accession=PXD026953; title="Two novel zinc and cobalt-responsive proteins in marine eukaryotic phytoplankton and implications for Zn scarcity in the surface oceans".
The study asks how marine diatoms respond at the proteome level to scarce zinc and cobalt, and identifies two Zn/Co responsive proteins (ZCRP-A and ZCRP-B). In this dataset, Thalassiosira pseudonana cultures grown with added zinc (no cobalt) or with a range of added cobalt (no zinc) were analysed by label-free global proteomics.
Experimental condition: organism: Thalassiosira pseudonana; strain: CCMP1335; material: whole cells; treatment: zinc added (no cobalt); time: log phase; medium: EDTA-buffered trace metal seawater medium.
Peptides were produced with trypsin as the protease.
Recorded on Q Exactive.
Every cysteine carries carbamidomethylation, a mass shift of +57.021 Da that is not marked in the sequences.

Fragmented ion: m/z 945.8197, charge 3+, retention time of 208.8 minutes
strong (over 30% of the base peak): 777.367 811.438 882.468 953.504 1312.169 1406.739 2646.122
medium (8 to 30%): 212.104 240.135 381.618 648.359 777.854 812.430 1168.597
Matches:
1. VIPNLDVYRPADAEETVAAYVSSVTR [about even]
What each peak is:
m/z 212.104: PN internal
m/z 648.359: y6
m/z 811.438: y7
m/z 882.468: y8
m/z 953.504: y9
m/z 1312.169: y24^2+
m/z 1406.739: b13-H2O